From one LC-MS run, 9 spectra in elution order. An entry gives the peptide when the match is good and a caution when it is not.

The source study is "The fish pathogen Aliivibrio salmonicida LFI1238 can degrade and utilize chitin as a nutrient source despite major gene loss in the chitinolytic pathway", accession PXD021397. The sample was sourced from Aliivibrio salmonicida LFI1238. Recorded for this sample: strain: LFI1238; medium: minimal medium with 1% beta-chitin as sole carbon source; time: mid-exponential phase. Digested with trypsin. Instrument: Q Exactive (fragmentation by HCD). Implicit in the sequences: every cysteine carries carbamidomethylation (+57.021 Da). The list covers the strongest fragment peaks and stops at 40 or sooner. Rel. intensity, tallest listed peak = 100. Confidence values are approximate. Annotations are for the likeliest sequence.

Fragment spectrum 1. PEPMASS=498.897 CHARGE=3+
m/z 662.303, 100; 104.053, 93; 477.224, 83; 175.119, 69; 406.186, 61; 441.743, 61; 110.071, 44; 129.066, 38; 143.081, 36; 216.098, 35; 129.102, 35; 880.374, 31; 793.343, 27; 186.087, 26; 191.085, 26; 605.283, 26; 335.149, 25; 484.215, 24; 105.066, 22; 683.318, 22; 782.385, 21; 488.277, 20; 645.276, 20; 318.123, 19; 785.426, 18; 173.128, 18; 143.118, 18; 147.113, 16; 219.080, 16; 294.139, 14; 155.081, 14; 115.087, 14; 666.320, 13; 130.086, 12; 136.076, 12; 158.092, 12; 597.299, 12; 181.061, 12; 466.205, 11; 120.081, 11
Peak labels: [(175.119, "y1"), (335.149, "y2"), (406.186, "y3"), (477.224, "y4"), (605.283, "y5"), (662.303, "y6"), (793.343, "y7"), (880.374, "y8"), (129.066, "b2"), (186.087, "b3"), (318.123, "y2-17"), (645.276, "y6-17"), (484.215, "b7-18"), (597.299, "b8-18"), (158.092, "a3"), (115.087, "int. AA-28"), (143.081, "int. AA"), (191.085, "int. SM-28"), (216.098, "int. GSA"), (219.080, "int. SM"), (104.053, "imm M")]
Assignment: AGGGSATLSMGQAACR
Chance of being right: 0.99
Alternative assignments: none
Chemical formula: C57H99N21O22S2
Calculated monoisotopic mass: 1493.6715 Da

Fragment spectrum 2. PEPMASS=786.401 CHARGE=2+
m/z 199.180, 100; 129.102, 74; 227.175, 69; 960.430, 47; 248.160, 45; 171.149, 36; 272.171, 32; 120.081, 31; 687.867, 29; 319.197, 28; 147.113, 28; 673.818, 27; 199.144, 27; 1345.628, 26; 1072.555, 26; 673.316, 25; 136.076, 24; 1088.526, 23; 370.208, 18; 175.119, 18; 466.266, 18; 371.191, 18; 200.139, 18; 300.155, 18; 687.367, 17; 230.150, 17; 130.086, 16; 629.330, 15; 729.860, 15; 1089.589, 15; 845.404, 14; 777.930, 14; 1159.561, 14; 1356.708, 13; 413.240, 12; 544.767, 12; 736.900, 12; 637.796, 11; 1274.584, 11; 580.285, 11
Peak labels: [(147.113, "y1"), (248.160, "y2"), (319.197, "y3"), (466.266, "y4"), (629.330, "y5"), (845.404, "y7"), (960.430, "y8"), (1088.526, "y9"), (544.767, "y9(2+)"), (1159.561, "y10"), (580.285, "y10(2+)"), (1274.584, "y11"), (637.796, "y11(2+)"), (1345.628, "y12"), (673.316, "y12(2+)"), (729.860, "y13(2+)"), (227.175, "b2"), (413.240, "b4"), (129.102, "y1-18"), (130.086, "y1-17"), (230.150, "y2-18"), (199.180, "a2"), (200.139, "int. AK"), (300.155, "int. LAD"), (371.191, "int. LADA"), (120.081, "imm F"), (136.076, "imm Y"), (673.818, "y12(2+)+i")]
Assignment: LLADAKDSEYFATK
Chance of being right: 0.99
Alternative assignments: none
Chemical formula: C71H110N16O24
Calculated monoisotopic mass: 1570.7879 Da

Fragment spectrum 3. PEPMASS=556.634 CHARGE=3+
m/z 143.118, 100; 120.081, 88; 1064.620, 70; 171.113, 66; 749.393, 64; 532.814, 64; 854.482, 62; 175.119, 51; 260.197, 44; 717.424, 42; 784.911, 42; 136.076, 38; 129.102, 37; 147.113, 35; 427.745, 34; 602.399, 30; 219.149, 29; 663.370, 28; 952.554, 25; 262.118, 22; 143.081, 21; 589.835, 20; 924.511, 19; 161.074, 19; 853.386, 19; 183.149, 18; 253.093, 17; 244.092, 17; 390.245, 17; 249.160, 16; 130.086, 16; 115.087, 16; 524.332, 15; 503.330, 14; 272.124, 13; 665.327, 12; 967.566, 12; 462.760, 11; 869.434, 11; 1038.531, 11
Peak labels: [(175.119, "y1"), (390.245, "y3"), (503.330, "y4"), (602.399, "y5"), (717.424, "y6"), (854.482, "y7"), (427.745, "y7(2+)"), (967.566, "y8"), (1064.620, "y9"), (532.814, "y9(2+)"), (589.835, "y10(2+)"), (663.370, "y11(2+)"), (749.393, "y13(2+)"), (784.911, "y14(2+)"), (171.113, "b2"), (143.118, "a2"), (244.092, "int. AGD"), (253.093, "int. HD"), (262.118, "int. FN"), (120.081, "imm F")]
Assignment: VAGDFNPIHDVISKR
Chance of being right: 0.99
Alternative assignments: none
Chemical formula: C74H118N22O22
Calculated monoisotopic mass: 1666.8791 Da

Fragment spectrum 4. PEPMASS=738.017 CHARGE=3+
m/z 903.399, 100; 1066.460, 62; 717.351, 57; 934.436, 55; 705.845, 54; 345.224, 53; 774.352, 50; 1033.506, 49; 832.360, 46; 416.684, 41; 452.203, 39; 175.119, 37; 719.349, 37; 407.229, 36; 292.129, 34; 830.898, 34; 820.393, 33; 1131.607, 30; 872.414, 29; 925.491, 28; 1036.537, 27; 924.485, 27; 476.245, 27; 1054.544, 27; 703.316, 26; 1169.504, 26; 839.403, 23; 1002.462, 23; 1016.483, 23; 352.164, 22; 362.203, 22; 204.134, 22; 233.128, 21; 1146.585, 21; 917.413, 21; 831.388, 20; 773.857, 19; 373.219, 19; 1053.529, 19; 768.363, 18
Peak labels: [(204.134, "y2"), (362.203, "y4"), (476.245, "y5"), (719.349, "y7"), (820.393, "y8"), (934.436, "y9"), (1033.506, "y10"), (1146.585, "y11"), (703.316, "b7"), (352.164, "b7(2+)"), (832.360, "b8"), (416.684, "b8(2+)"), (903.399, "b9"), (452.203, "b9(2+)"), (1066.460, "b10"), (917.413, "y9-17"), (1016.483, "y10-17"), (768.363, "b8-64"), (839.403, "b9-64"), (1002.462, "b10-64")]
Assignment: RM(+15.99)EAAGAEAYIVNTGWNGTGK
Chance of being right: 0.99
Alternative assignments: none
Chemical formula: C94H146N28O32S
Calculated monoisotopic mass: 2211.0379 Da

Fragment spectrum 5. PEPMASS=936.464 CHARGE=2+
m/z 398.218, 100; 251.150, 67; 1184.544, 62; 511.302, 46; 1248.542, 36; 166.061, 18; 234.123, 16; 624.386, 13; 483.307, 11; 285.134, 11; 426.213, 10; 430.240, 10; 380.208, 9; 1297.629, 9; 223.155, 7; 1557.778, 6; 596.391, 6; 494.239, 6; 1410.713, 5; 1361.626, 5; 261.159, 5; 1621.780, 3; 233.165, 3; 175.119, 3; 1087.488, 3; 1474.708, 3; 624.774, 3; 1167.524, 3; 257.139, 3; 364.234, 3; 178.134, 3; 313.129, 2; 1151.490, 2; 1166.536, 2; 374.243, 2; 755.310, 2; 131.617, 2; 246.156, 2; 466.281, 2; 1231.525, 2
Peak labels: [(175.119, "y1"), (246.156, "y2"), (494.239, "y4"), (1151.490, "y12"), (1248.542, "y13"), (624.774, "y13(2+)"), (1361.626, "y14"), (1474.708, "y15"), (1621.780, "y16"), (251.150, "b2"), (398.218, "b3"), (511.302, "b4"), (624.386, "b5"), (430.240, "y4-64"), (1087.488, "y12-64"), (1184.544, "y13-64"), (1231.525, "y13-17"), (1297.629, "y14-64"), (1410.713, "y15-64"), (1557.778, "y16-64"), (380.208, "b3-18"), (223.155, "a2"), (483.307, "a4"), (596.391, "a5"), (233.165, "int. FI-28"), (257.139, "int. HF-28"), (261.159, "int. FI"), (285.134, "int. HF"), (374.243, "int. FII")]
Assignment: IHFIIPGGAGGGWDM(+15.99)TAR
Chance of being right: 0.90
Alternative assignments: none
Chemical formula: C84H126N24O23S
Calculated monoisotopic mass: 1870.9148 Da

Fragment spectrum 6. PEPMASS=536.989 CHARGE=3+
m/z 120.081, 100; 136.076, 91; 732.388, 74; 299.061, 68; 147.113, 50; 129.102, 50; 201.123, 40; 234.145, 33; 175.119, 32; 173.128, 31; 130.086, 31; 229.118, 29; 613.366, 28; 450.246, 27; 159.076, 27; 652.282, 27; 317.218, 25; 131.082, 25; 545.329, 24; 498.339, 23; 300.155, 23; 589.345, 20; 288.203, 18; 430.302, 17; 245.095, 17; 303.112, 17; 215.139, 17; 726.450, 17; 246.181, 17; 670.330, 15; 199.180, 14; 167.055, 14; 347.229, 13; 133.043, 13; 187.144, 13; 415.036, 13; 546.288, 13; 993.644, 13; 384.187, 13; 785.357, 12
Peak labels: [(147.113, "y1"), (234.145, "y2"), (347.229, "y3"), (993.644, "y9"), (201.123, "b2"), (129.102, "y1-18"), (130.086, "y1-17"), (173.128, "a2"), (133.043, "imm C(cam)")]
Assignment: LSCAALGHLLLLISK
Chance of being right: 0.90
Alternative assignments: none
Chemical formula: C73H129N19O19S
Calculated monoisotopic mass: 1607.9433 Da

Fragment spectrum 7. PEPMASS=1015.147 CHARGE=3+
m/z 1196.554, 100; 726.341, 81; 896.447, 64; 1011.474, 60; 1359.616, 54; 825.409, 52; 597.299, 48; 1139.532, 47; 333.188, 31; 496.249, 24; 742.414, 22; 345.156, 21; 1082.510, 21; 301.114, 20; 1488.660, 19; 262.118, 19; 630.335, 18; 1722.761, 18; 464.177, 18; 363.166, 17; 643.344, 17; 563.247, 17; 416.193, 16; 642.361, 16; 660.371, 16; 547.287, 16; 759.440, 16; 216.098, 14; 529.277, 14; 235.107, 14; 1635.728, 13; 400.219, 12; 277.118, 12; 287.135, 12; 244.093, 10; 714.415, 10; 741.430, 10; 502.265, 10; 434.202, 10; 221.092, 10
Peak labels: [(333.188, "y3"), (496.249, "y4"), (597.299, "y5"), (726.341, "y6"), (825.409, "y7"), (896.447, "y8"), (1011.474, "y9"), (1082.510, "y10"), (1139.532, "y11"), (1196.554, "y12"), (1359.616, "y13"), (1488.660, "y14"), (1635.728, "y15"), (1722.761, "y16"), (262.118, "b2"), (363.166, "b3"), (434.202, "b4"), (547.287, "b5"), (660.371, "b6"), (759.440, "b7"), (345.156, "b3-18"), (416.193, "b4-18"), (529.277, "b5-18"), (642.361, "b6-18"), (643.344, "b6-17"), (741.430, "b7-18"), (742.414, "b7-17"), (216.098, "int. NT"), (221.092, "int. YG"), (235.107, "int. SF"), (244.093, "int. EN"), (277.118, "int. FE"), (287.135, "int. NTA"), (301.114, "int. GEN"), (400.219, "int. NTAL"), (464.177, "int. YGEN")]
Assignment: FNTALLVYGENVSFEYGGADAVETYSAR
Chance of being right: 0.99
Alternative assignments: none
Chemical formula: C137H199N33O46
Calculated monoisotopic mass: 3042.4247 Da

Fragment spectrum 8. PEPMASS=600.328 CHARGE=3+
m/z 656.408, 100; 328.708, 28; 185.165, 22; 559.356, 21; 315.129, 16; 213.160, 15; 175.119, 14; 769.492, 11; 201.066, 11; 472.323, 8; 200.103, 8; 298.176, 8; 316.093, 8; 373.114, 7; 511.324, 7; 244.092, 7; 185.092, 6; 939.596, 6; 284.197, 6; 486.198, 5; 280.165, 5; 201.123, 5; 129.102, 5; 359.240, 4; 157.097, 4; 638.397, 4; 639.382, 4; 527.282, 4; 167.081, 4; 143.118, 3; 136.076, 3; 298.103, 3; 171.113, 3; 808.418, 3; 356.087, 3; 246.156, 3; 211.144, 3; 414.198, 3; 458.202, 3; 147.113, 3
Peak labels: [(175.119, "y1"), (656.408, "y6"), (328.708, "y6(2+)"), (769.492, "y7"), (638.397, "y6-18"), (639.382, "y6-17"), (129.102, "int. GV-28"), (143.118, "int. AV-28"), (157.097, "int. GV"), (171.113, "int. AV"), (185.165, "int. VI-28"), (201.123, "int. IS"), (211.144, "int. PI"), (213.160, "int. VI"), (280.165, "int. PIS-18"), (284.197, "int. VIA"), (298.176, "int. PIS")]
Assignment: LNAVAEEM(+15.99)GVIAPISLR
Chance of being right: 0.45
Alternative assignments: LNAVAEEM(+15.99)GVIPAISLR (confidence 0.15)

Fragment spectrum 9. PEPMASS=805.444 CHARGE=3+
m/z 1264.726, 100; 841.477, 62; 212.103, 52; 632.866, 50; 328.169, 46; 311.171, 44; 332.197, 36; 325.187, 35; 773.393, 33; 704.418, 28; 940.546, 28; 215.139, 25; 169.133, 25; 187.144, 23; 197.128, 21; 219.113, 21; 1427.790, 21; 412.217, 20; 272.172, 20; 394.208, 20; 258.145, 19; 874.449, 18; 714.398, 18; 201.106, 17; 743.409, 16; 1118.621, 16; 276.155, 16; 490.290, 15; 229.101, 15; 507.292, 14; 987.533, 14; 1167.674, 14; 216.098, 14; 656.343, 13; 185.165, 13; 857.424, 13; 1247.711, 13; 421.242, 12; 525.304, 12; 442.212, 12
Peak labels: [(276.155, "y2"), (490.290, "y4"), (704.418, "y6"), (841.477, "y7"), (421.242, "y7(2+)"), (940.546, "y8"), (1167.674, "y10"), (1264.726, "y11"), (632.866, "y11(2+)"), (1427.790, "y12"), (714.398, "y12(2+)"), (229.101, "b2"), (328.169, "b3"), (442.212, "b4"), (656.343, "b6"), (874.449, "b8"), (987.533, "b9"), (258.145, "y2-18"), (857.424, "b8-17"), (201.106, "a2"), (169.133, "int. PV-28"), (187.144, "int. TL-28"), (197.128, "int. PV"), (212.103, "int. PN"), (215.139, "int. TL"), (216.098, "int. NT"), (219.113, "int. FA"), (311.171, "int. PVN"), (325.187, "int. PNL"), (332.197, "int. LFA"), (412.217, "int. PVNT"), (525.304, "int. PVNTL")]
Assignment: MPVNTLFALYPNLVHTLTLEK
Chance of being right: 0.98
Alternative assignments: none
Chemical formula: C113H180N26O30S
Calculated monoisotopic mass: 2413.3079 Da